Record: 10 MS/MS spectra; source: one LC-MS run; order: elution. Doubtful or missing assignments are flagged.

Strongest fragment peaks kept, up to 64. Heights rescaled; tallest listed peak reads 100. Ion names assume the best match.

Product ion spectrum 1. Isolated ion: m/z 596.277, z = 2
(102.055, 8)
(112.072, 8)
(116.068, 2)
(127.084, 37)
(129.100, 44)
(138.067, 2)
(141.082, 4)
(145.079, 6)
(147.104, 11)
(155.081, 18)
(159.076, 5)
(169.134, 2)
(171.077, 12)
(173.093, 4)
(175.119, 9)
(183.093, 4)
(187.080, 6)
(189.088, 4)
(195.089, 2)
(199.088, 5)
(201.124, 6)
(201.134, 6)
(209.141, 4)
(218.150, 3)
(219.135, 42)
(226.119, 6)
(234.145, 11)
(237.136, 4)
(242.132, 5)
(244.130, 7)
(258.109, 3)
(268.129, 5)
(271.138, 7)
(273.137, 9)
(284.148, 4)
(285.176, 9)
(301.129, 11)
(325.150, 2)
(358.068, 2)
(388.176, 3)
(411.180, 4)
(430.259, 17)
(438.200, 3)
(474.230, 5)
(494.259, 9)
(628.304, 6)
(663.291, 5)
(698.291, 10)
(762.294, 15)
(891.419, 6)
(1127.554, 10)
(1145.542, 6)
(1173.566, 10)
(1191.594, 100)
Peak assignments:
234.145	y2 +SK
430.259	y4 +PV
891.419	y8
301.129	b2 +HY
762.294	b6
411.180	b3-H2O
698.291	b6-CH4SO
273.137	a2
Peptide: HYQAM[Oxidation]DPVSK (prob. 35%)
Measured neutral mass: 1190.539 Da

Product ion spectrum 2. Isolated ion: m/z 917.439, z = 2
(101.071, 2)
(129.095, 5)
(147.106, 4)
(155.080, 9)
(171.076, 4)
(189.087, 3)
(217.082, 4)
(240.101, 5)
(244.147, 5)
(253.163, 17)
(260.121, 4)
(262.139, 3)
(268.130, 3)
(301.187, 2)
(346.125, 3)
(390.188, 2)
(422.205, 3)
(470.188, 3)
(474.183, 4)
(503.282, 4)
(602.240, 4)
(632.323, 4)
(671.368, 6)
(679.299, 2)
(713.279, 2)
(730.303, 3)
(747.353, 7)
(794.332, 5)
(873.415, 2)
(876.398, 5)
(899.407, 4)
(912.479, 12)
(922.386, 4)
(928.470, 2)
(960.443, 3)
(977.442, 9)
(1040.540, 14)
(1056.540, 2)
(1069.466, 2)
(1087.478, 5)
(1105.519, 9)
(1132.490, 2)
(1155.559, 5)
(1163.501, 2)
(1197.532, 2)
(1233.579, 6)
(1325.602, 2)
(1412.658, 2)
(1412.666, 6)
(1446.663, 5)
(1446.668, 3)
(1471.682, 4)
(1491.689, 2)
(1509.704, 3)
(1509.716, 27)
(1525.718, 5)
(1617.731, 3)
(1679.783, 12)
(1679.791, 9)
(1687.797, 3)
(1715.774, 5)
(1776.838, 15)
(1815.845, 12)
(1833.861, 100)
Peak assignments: none made
Peptide: no reliable match
Measured neutral mass: 1832.863 Da

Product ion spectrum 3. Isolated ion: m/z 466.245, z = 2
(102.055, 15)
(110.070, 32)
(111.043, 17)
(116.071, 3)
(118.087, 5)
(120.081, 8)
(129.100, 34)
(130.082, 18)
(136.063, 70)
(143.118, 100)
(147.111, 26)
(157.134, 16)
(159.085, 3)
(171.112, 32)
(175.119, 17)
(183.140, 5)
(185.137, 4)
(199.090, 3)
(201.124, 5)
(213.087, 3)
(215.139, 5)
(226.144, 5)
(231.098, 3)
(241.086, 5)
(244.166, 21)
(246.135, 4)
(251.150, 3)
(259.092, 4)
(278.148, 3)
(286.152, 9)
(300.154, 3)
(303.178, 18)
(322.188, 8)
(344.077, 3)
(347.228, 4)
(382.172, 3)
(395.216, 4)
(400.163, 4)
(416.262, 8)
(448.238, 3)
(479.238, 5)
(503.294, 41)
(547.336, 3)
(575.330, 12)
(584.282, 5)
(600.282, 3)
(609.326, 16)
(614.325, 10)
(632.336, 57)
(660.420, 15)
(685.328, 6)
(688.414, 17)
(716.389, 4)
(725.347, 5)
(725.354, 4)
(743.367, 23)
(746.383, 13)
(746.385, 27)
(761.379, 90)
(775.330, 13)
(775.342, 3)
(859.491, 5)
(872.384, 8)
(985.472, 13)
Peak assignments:
175.119	y1 +R
303.178	y2 +Q
416.262	y3 +L
503.294	y4 +S
632.336	y5 +E
761.379	y6 +E
171.112	b2 +GL
300.154	b3 +E
286.152	y2-NH3
614.325	y5-H2O
743.367	y6-H2O
143.118	a2
201.124	internal SL
231.098	internal EE-CO
259.092	internal EE
102.055	immonium E
Peptide: GLEESLQR (prob. 95%)
Measured neutral mass: 930.475 Da
Looks chimeric with: ALHFDTVK/2 at m/z 465.76, with y1 147.111, b3 322.188, y3 347.228, b5 584.282, y5 609.326, b6 685.328, y6 746.383

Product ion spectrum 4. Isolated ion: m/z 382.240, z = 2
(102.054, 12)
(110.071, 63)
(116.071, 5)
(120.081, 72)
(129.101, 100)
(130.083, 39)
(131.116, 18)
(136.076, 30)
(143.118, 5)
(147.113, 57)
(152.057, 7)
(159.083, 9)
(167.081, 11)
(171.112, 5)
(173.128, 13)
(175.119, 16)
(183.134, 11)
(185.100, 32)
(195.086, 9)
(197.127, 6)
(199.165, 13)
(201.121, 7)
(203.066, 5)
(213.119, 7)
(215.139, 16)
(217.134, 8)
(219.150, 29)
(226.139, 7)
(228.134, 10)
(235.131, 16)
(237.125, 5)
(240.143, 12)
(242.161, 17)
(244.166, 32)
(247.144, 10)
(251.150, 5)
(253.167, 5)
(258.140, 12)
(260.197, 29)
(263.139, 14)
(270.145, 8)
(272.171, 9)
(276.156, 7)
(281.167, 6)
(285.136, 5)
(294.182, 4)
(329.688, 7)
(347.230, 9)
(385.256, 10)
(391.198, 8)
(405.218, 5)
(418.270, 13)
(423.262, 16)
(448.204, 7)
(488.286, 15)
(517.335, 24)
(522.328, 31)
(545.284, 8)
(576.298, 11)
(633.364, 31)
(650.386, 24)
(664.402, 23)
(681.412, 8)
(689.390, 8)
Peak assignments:
147.113	y1 +K
260.197	y2 +I
347.230	y3 +S
418.270	y4 +A
517.335	y5 +V
664.402	y6 +F
247.144	b2 +VF
129.101	y1-H2O
201.121	y4-NH3++
219.150	a2
120.081	immonium F
Peptide: VFVASIK (prob. 95%)
Measured neutral mass: 762.465 Da

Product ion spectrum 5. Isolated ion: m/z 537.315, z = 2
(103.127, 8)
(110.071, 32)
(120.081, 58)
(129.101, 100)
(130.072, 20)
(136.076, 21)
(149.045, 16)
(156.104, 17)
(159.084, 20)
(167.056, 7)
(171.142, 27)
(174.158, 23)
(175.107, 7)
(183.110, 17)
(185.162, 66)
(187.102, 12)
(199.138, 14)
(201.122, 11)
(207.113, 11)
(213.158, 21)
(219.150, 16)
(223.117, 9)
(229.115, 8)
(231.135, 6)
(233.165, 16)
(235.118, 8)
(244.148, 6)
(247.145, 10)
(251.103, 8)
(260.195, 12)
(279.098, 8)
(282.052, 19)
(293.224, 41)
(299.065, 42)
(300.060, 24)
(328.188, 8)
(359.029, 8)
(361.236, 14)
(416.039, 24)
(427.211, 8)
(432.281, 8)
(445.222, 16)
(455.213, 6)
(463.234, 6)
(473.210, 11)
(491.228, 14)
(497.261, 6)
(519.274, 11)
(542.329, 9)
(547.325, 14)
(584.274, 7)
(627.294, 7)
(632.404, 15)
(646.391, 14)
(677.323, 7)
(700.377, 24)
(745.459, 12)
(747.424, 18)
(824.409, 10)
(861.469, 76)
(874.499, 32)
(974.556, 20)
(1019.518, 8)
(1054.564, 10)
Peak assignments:
260.195	y2 +LK
432.281	y4 +AT
632.404	y6 +SL
747.424	y7 +D
861.469	y8 +N
974.556	y9 +L
213.158	b2 +VL
129.101	y1-H2O
185.162	a2
Peptide: VLNDSLATLK (prob. 90%)
Measured neutral mass: 1072.615 Da
Looks chimeric with: VVEVVGTLTR/2 at m/z 536.82, with b3 328.188, y6 646.391, y7 745.459, y8 874.499

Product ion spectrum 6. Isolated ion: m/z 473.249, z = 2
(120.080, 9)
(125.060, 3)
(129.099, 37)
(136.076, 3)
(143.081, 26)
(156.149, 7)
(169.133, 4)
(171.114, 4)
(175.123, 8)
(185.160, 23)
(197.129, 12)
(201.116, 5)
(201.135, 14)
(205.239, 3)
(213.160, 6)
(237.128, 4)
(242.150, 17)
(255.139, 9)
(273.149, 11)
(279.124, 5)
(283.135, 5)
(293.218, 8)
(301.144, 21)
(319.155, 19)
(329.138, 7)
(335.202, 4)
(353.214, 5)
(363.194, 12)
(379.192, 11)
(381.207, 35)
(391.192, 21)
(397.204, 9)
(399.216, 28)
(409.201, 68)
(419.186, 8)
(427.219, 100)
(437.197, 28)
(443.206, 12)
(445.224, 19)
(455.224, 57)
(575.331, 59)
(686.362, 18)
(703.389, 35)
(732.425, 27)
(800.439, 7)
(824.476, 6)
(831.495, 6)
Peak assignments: none made
Peptide: no confident match
Measured neutral mass: 944.483 Da

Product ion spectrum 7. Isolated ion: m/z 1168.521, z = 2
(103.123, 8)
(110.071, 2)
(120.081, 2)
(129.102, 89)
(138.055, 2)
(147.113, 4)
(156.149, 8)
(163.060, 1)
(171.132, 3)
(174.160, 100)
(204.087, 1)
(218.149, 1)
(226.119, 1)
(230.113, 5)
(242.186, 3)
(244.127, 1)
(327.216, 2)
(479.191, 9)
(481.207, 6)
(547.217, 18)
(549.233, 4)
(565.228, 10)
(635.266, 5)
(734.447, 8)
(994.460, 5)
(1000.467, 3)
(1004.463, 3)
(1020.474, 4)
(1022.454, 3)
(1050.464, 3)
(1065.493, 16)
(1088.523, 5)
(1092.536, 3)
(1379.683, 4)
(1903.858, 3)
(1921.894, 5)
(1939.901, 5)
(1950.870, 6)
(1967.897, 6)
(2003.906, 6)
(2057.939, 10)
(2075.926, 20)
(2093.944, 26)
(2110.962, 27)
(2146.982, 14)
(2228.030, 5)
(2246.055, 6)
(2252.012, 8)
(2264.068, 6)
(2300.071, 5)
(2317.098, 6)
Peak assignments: none made
Peptide: none found
Measured neutral mass: 2335.027 Da

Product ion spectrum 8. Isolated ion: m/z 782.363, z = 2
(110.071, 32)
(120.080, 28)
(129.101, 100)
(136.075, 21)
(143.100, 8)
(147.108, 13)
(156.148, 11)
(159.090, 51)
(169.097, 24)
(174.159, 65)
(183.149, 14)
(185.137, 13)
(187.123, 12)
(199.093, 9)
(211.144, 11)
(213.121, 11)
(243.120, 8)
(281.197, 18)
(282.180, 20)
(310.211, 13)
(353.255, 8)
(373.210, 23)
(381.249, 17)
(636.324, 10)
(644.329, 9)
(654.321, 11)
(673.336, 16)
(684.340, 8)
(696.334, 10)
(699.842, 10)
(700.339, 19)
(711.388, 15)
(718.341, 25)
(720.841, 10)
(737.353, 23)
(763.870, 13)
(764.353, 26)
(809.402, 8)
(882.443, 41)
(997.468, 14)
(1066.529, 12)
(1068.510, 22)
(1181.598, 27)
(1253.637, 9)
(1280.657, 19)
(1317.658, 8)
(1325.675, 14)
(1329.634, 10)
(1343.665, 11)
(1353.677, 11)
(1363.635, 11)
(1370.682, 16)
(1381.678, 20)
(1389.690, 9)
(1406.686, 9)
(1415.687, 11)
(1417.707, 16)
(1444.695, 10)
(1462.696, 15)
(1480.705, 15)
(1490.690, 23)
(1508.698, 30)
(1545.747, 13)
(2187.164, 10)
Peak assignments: none made
Peptide: unknown
Measured neutral mass: 1562.711 Da

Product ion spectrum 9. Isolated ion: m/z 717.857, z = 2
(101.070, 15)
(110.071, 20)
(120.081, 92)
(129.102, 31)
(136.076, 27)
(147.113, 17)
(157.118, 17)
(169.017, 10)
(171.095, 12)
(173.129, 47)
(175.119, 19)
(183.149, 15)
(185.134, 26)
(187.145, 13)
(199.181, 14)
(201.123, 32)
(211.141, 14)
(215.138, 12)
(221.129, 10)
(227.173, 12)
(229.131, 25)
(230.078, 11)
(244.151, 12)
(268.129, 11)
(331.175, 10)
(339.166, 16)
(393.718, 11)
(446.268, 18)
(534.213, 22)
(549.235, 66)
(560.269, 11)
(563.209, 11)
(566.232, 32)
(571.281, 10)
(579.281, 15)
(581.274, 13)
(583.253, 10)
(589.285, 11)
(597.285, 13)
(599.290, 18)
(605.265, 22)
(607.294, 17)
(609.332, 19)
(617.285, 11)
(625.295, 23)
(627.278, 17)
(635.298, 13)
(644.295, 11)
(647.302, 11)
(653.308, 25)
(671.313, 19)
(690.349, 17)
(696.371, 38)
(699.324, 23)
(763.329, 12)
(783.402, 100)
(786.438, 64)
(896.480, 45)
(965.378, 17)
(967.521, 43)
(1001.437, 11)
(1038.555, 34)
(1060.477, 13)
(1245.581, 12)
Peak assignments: none made
Peptide: unknown
Measured neutral mass: 1433.699 Da

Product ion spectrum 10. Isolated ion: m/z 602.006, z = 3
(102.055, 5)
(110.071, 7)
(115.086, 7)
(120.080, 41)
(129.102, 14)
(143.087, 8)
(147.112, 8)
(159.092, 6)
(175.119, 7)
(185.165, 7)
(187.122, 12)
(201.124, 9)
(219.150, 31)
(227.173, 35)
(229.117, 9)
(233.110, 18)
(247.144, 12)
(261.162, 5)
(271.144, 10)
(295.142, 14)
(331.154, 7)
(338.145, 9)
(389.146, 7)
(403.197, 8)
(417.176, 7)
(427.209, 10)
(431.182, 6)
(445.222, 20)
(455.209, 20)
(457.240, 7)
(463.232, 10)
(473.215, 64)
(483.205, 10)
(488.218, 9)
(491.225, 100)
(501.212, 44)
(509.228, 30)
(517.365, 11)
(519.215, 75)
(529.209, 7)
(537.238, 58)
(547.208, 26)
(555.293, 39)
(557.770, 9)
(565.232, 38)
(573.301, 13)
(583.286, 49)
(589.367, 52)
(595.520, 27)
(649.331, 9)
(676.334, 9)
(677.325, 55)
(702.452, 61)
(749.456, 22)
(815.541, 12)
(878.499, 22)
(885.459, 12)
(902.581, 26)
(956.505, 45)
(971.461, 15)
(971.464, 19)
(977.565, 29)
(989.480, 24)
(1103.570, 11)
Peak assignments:
175.119	y1 +R
589.367	y5
702.452	y6 +I
815.541	y7 +I
902.581	y8 +S
338.145	b3 +AEH
677.325	b6 +PEI
989.480	b9 +PQS
971.461	b9-H2O
649.331	a6
102.055	immonium E
110.071	immonium H
Peptide: AEHPEIPQSIISTLLR (prob. 90%)
Measured neutral mass: 1802.996 Da

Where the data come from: Enzyme: trypsin.